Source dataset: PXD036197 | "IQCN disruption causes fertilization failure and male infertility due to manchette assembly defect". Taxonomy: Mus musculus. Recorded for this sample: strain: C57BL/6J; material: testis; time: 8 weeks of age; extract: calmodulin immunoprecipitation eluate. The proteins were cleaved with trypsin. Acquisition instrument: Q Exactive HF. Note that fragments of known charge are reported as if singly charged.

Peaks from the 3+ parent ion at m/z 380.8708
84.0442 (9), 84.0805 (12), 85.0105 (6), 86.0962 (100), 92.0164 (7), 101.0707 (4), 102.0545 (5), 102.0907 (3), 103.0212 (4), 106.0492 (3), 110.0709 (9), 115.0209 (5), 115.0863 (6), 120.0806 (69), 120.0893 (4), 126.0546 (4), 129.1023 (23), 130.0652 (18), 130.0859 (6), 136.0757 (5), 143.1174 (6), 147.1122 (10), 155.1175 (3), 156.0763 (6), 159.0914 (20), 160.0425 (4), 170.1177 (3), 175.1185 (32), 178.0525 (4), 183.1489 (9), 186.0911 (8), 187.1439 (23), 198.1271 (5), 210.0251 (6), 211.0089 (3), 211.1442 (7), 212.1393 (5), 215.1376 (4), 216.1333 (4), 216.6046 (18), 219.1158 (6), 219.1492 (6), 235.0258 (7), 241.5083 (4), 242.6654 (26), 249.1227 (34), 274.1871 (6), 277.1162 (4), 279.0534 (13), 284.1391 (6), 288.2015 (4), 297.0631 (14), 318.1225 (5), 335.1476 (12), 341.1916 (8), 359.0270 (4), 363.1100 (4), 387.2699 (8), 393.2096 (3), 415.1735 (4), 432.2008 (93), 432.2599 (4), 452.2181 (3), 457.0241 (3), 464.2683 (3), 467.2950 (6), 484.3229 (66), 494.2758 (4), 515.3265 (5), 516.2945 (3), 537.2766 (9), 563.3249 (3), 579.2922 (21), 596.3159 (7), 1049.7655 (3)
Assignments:
  175.1185 y1
  335.1476 y2
  432.2008 y3
  216.6046 y3 2+
  216.1333 b2
  596.3159 b5
  318.1225 y2-NH3
  415.1735 y3-NH3
  393.2096 b4-NH3
  579.2922 b5-NH3
  494.2758 int(PPWI)
  84.0805 Imm-K-NH3
  86.0962 Imm-L/I
  159.0914 Imm-W
Shortlist:
1) SKPPWIPC(+57.02)R (95%)
Formula: C52H81N15O12S; Calculated mass: 1139.5910 Da; Share of listed intensity explained: 38%; Protein: Ciliary microtubule inner protein 2A (Cimip2a, Q9D4K5); Neutral mass: 1139.591 Da